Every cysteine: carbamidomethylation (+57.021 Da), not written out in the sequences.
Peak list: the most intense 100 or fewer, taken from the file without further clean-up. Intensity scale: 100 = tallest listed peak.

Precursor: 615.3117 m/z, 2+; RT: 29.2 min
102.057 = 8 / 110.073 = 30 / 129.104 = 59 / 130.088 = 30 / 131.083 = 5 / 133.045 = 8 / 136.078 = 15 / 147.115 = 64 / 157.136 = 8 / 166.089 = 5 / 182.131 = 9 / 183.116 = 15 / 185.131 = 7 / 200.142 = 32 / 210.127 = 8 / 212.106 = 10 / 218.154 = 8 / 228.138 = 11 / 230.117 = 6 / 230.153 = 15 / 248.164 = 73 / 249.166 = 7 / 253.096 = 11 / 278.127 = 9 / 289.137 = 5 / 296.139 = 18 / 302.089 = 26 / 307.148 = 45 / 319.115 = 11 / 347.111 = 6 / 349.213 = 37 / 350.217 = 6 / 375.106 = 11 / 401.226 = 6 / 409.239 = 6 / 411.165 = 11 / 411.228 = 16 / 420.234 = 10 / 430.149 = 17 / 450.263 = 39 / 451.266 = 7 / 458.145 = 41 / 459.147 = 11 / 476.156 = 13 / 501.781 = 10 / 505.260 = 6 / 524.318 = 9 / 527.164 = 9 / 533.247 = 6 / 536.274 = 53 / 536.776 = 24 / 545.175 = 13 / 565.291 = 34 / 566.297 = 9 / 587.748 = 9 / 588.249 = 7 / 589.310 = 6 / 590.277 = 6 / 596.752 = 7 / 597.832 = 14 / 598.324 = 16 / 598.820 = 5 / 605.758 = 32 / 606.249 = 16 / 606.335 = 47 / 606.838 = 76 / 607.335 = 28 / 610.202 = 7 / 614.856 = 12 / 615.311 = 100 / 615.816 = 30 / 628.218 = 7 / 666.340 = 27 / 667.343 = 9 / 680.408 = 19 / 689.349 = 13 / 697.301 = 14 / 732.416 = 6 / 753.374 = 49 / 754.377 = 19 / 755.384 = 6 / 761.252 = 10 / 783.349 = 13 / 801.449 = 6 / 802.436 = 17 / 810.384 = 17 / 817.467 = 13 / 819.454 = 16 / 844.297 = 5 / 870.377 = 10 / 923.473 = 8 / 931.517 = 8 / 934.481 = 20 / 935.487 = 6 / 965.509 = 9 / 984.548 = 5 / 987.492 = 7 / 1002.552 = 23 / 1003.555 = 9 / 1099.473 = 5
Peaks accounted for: [(110.073, "imm. H"), (129.104, "y1-H2O"), (130.088, "y1-NH3"), (131.083, "a2"), (133.045, "imm. C(cam)"), (147.115, "y1"), (278.127, "b3-H2O"), (289.137, "y2-H2O"), (296.139, "b3"), (307.148, "y2"), (401.226, "y8-H2O++"), (411.165, "b4"), (420.234, "y3"), (533.247, "b11-H2O++"), (536.274, "y10++"), (536.776, "y10++ isotope"), (615.311, "precursor++"), (615.816, "precursor++ isotope"), (697.301, "b8"), (732.416, "y7"), (810.384, "b9"), (819.454, "y8"), (923.473, "b10"), (934.481, "y9"), (935.487, "y9 isotope")]
Possible peptides:
1. SAHDSGAALICK (prob. 0.99)
Formula: C50H84N16O18S
Theoretical neutral mass: 1228.5870 Da
Explained intensity: 34%
Backbone bonds with an ion: 8 of 11
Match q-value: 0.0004
Source protein: DNA-directed RNA polymerase subunit beta (rpoB, A0AAW8RC42)
Position in protein: 673-684
Organism: Carnobacterium divergens

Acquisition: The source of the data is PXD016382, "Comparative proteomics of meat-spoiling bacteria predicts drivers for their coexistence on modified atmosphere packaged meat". The sample: material: bacterial cells; medium: meat simulation medium; time: exponential growth phase. The proteins were cleaved with trypsin. Acquisition details: instrument Q Exactive HF-X, fragmentation HCD.